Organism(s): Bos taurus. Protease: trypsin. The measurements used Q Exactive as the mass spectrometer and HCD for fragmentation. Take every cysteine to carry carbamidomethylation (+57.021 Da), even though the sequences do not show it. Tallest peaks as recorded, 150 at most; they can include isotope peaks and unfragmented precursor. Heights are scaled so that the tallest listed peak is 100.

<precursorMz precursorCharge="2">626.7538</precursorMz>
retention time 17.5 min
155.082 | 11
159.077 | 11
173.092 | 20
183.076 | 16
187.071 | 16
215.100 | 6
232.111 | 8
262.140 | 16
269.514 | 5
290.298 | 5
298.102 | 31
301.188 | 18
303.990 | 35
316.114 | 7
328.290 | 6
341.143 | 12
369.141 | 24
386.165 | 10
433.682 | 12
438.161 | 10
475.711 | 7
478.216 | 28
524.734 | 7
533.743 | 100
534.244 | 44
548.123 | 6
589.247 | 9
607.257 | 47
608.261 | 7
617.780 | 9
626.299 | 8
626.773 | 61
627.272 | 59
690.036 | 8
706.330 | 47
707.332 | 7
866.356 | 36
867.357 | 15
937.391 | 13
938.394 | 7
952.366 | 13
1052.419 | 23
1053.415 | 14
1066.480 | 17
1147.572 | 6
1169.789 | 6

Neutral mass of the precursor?
It comes to 1251.493 Da, via (m/z − 1.00728) × 2.

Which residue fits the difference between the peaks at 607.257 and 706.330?
With a residue mass of 99.068, valine (V) matches the gap of 99.073.

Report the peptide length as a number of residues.
It has 11 residues.

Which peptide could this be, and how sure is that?
EADACVESEDK 99%

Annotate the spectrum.
y5: 607.257
y6: 706.330
y7: 866.356
b3-18: 298.102
y4: 478.216
b4-18: 369.141
y9: 1052.419
a2: 173.092
y2: 262.140
b2-18: 183.076
int. AD: 187.071
y7 isotope: 867.357
y9 isotope: 1053.415
y8: 937.391
y7^2: 433.682
int. AD-28: 159.077
y5-18: 589.247
y5 isotope: 608.261
y6 isotope: 707.332
y8 isotope: 938.394
b3: 316.114

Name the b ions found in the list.
b3.

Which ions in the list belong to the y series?
y2, y4, y5, y6, y7, y8 and y9.

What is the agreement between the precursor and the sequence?
That is an error of +0.4 ppm, since the calculated m/z is 626.7535.

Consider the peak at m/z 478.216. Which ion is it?
m/z 478.216: y4, the last 4 residues (SEDK), charge 1+.